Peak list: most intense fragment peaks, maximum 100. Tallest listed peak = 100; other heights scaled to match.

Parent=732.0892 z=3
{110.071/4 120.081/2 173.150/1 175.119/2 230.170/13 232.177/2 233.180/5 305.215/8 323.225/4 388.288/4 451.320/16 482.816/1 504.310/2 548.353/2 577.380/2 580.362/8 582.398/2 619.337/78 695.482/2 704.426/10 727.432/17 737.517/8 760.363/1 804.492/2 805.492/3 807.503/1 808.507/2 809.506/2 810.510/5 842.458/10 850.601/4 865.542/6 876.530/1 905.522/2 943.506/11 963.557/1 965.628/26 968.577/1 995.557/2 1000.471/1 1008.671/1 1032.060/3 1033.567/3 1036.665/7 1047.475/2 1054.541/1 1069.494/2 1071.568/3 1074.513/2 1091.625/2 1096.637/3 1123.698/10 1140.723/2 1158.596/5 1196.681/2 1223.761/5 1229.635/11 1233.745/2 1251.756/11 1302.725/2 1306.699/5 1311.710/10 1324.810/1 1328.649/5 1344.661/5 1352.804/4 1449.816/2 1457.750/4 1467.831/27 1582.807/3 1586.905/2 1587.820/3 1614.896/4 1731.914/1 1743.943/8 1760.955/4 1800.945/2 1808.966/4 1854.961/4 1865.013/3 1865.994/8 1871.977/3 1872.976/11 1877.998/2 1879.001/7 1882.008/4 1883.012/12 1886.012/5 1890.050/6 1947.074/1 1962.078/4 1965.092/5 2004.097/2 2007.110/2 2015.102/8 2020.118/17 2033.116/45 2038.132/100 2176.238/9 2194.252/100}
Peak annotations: 451.320: y1+ +K[TMTpro], 580.362: y2+ +E, 727.432: y3+ +F, 842.458: y4+ +D, 943.506: y5+ +T, 1071.568: y6+ +Q, 1158.596: y7+ +S, 1229.635: y8+ +A, 1344.661: y9+ +D, 1457.750: y10+ +I, 737.517: b1+ +[TMTpro]-K[TMTpro], 850.601: b2+ +I, 965.628: b3+ +D, 1036.665: b4+ +A, 1123.698: b5+ +S, 1251.756: b6+ +Q, 1352.804: b7+ +T, 1467.831: b8+ +D, 1614.896: b9+ +F, 1743.943: b10+ +E, 1054.541: y6-NH3+, 1233.745: b6-H2O+, 1449.816: b8-H2O+, 1008.671: a4+, 1223.761: a6+, 1324.810: a7+, 1586.905: a9+, 2194.252: parent+, 120.081: immonium F, 305.215: whole tag
Shortlist:
#1 [TMTpro]-K[TMTpro]IDASQTDFEK[TMTpro] - 99%
Theoretical neutral mass: 2193.2463 Da; Mass error: -0.2 ppm; From protein: Protein transport protein Sec31A (Sec31a, Q9Z2Q1); Residues: 460-470; Observed mass: 2193.246 Da; Order not shown by the fragments: none

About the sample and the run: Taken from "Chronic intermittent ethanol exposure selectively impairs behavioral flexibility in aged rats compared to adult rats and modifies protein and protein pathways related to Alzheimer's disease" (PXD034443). The sample was obtained from Rattus norvegicus. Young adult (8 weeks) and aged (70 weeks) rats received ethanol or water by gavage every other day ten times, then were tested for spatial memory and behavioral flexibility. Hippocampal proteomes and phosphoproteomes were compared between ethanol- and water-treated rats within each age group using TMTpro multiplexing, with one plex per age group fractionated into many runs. Sample conditions: material: hippocampus; time: young adult (8 weeks old at start); tmt mix: ethanol gavage and water gavage rats; fraction: 4. Digested with trypsin. Which instrument? Q Exactive HF.